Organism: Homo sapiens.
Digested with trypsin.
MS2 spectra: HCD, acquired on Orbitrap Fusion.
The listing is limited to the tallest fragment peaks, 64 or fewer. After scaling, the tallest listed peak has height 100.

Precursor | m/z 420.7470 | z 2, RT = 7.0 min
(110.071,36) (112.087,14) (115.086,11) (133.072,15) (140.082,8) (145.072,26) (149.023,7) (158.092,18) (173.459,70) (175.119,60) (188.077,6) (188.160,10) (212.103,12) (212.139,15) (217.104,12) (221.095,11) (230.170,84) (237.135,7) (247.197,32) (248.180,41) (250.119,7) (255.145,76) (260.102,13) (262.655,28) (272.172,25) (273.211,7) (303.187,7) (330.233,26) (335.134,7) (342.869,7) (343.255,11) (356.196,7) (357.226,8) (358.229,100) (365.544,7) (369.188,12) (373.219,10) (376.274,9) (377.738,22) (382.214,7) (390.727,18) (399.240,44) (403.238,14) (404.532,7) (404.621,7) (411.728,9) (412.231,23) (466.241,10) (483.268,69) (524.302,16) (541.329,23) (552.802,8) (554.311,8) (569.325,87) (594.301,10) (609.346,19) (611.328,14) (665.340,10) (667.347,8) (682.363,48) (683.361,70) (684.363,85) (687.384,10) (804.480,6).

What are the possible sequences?
1) (tmt)-GAPGGPR - 0.90

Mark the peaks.
| m/z | ion |
|---|---|
| 175.119 | y1+ |
| 272.172 | y2+ |
| 483.268 | y5+ |
| 554.311 | y6+ |
| 358.229 | b2+ |
| 569.325 | b5+ |
| 158.092 | y1-NH3+ |
| 255.145 | y2-NH3+ |
| 369.188 | y4-NH3+ |
| 466.241 | y5-NH3+ |
| 330.233 | a2+ |
| 541.329 | a5+ |
| 412.231 | p-NH3++ |
| 212.103 | int(PGG) |
| 112.087 | immonium R-NH3 |
| 230.170 | intact tag |

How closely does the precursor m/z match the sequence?
The deviation from the calculated m/z of 420.7481 is -2.6 ppm.

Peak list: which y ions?
y1, y2, y5 and y6.